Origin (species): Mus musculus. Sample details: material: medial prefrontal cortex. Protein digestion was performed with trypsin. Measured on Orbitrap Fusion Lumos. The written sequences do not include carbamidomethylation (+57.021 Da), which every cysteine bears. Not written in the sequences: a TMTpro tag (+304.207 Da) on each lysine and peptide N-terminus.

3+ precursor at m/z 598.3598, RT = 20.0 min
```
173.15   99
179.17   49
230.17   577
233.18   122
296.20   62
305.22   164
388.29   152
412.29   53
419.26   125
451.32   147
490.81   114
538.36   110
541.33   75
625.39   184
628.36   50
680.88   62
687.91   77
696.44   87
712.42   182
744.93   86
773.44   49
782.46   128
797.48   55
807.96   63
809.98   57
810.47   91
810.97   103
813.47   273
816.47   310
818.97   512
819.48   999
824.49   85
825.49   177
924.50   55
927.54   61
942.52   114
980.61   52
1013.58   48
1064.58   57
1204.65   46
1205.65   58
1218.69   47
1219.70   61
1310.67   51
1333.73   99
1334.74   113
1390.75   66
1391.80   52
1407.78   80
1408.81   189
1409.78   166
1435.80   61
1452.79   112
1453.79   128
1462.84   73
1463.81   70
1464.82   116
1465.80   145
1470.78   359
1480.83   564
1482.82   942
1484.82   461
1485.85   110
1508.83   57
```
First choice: NKETSSSK (confidence 99%)
Modifications: only the fixed ones
Molecular formula: C58[13C]21H136N14[15N]6O25
Monoisotopic mass: 1792.0512 Da
Precursor mass error: +3.5 ppm
Explained intensity: 17%
Backbone bonds with an ion: 7 of 7
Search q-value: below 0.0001
From protein: Breast carcinoma-amplified sequence 1 homolog (Bcas1, Q80YN3)
Position in protein: 538-545
Precursor neutral mass: 1792.058 Da
Peak annotations: {"whole tag": 305.22, "b1+": 419.26, "y1+": 451.32, "b3++": 490.81, "y2+": 538.36, "b4++": 541.33, "y3+": 625.39, "b6++": 628.36, "y7++": 687.91, "y4+": 712.42, "y5+": 813.47, "y6-H2O+": 924.50, "y6+": 942.52, "b3+": 980.61}